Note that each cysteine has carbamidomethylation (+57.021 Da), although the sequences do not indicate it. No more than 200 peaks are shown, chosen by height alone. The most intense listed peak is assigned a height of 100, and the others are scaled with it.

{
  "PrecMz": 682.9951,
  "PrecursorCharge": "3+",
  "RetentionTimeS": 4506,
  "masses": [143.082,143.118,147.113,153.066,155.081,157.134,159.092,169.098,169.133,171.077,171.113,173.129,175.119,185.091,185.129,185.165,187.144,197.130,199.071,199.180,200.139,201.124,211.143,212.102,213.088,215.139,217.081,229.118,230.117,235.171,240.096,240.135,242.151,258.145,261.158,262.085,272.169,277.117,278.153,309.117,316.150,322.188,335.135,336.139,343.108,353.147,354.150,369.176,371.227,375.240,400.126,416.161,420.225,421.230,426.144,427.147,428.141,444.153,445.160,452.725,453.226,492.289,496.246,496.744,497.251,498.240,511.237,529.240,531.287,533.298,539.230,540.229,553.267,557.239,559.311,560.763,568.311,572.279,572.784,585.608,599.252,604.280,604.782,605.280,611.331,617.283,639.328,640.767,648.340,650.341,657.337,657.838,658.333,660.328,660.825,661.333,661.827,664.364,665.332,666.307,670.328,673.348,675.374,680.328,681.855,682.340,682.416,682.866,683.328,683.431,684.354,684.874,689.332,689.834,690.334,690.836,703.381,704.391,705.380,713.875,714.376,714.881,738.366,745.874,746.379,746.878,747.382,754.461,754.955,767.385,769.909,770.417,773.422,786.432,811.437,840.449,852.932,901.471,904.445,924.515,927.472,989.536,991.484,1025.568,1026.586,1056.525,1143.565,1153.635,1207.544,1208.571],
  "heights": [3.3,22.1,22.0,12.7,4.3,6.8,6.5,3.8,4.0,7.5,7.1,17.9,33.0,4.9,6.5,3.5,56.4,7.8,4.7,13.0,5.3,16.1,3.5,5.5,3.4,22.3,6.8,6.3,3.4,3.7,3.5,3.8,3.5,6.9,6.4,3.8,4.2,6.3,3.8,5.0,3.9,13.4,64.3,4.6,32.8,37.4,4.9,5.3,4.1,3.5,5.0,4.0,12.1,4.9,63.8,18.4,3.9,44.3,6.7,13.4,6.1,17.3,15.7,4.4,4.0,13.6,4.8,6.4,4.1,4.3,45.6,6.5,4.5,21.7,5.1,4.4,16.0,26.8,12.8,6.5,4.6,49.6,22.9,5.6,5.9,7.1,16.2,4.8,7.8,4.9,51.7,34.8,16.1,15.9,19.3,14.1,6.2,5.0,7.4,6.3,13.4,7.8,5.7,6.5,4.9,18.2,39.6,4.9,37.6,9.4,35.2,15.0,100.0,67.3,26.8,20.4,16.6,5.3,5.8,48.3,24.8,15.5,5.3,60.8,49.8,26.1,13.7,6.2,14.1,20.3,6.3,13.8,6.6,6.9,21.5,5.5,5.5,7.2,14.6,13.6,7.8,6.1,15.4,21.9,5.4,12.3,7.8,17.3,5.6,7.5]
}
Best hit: [Gln->pyro-Glu]-QACTLLGISESHQM[Oxidation]GIFR (99%)
Modified residues: cyclisation to pyroglutamate on the N-terminus and oxidation on M14
Molecular formula: C87H139N25O28S2
Calculated mass: 2045.9663 Da
Share of listed intensity explained: 62%
Neutral mass: 2045.963 Da
Order taken from the database: Q1-C3, G15-I16
Peaks accounted for:
689.332,y12^2+
689.834,y12^2+ isotope
426.144,b4-18
745.874,y13^2+
187.144,int TL-28
657.337,y12-64^2+
746.379,y13^2+ isotope
604.280,y10^2+
713.875,y13-64^2+
539.230,b5-18
444.153,b4
657.838,y12-64^2+ isotope
175.119,y1
343.108,b3
690.334,y12^2+ 2nd isotope
572.279,y10-64^2+
746.878,y13^2+ 2nd isotope
714.376,y13-64^2+ isotope
604.782,y10^2+ isotope
215.139,int TL
143.118,int LG-28
557.239,b5
690.836,y12^2+ 3rd isotope
767.385,y6
660.825,y11^2+
427.147,b4-18 isotope
173.129,int IS-28
492.289,y4
639.328,y5
201.124,int IS
496.246,y8^2+
714.881,y13-64^2+ 2nd isotope
991.484,y8
904.445,y7
661.333,y11^2+ isotope
747.382,y13^2+ 3rd isotope
322.188,y2
452.725,y7^2+
670.328,b6
572.784,y10-64^2+ isotope
1056.525,y9-64
197.130,int TL-18
927.472,b9
171.113,int LG
258.145,int GIS
217.081,int SE
445.160,b4 isotope
540.229,b5-18 isotope
680.328,y12-18^2+
529.240,a5
261.158,int IF
453.226,y7^2+ isotope
605.280,y10^2+ 2nd isotope
1207.544,y10
840.449,y7-64
852.932,y15^2+
199.071,int SE-18
560.763,y9^2+
496.744,y8^2+ isotope
155.081,a2
371.227,int LGIS
416.161,a4
240.135,int GIS-18
262.085,int CT

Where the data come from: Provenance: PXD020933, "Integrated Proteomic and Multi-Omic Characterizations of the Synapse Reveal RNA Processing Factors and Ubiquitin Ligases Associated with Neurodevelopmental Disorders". Organisms in this study: Homo sapiens and Mus musculus. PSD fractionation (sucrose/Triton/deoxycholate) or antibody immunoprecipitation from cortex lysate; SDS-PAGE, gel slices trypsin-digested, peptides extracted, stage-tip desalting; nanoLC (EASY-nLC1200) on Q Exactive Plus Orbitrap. Sample details: strain: hiPSC-derived induced neurons; material: induced neurons; time: 3 weeks; extract: postsynaptic density fraction. The proteins underwent trypsin digestion. Fragmentation technique: HCD.